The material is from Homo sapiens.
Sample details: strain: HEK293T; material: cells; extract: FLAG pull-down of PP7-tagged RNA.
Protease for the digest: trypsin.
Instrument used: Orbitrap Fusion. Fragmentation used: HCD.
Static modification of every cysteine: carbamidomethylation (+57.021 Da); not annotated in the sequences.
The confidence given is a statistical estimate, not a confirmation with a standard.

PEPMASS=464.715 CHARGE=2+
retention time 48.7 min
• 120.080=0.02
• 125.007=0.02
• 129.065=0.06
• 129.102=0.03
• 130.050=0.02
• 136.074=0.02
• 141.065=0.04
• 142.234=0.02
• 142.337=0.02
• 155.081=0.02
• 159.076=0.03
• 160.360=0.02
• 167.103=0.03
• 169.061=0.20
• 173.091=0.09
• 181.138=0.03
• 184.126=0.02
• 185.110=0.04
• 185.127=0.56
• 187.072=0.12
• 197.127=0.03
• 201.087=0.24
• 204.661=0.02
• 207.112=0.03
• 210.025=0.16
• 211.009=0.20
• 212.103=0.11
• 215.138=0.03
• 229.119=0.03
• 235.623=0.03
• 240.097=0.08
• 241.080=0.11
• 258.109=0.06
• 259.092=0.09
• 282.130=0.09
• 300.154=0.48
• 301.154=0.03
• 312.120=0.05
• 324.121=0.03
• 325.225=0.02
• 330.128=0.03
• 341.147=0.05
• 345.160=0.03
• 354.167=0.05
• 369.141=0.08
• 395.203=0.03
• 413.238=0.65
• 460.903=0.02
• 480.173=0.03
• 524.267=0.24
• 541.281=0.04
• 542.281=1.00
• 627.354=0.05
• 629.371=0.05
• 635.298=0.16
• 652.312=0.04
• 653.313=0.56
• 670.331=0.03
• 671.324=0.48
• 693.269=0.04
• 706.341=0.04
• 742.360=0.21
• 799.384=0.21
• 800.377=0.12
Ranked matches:
1. EGAEEIDR(+10): 99%
Formula: C30[13C]6H59N7[15N]4O17
Theoretical neutral mass: 927.4173 Da
Bond coverage: 7 of 7
Taxon: Homo sapiens
Measured neutral mass: 927.415 Da
Assignments: 185.127 (y1) | 300.154 (y2) | 413.238 (y3) | 542.281 (y4) | 671.324 (y5) | 742.360 (y6) | 799.384 (y7) | 187.072 (b2) | 258.109 (b3) | 524.267 (y4-H2O) | 653.313 (y5-H2O) | 169.061 (b2-H2O) | 240.097 (b3-H2O) | 369.141 (b4-H2O) | 159.076 (a2) | 129.065 (internal GA) | 173.091 (internal AE-CO) | 201.087 (internal AE) | 229.119 (internal ID) | 241.080 (internal EE-H2O) | 259.092 (internal EE) | 312.120 (internal AEE-H2O) | 330.128 (internal AEE)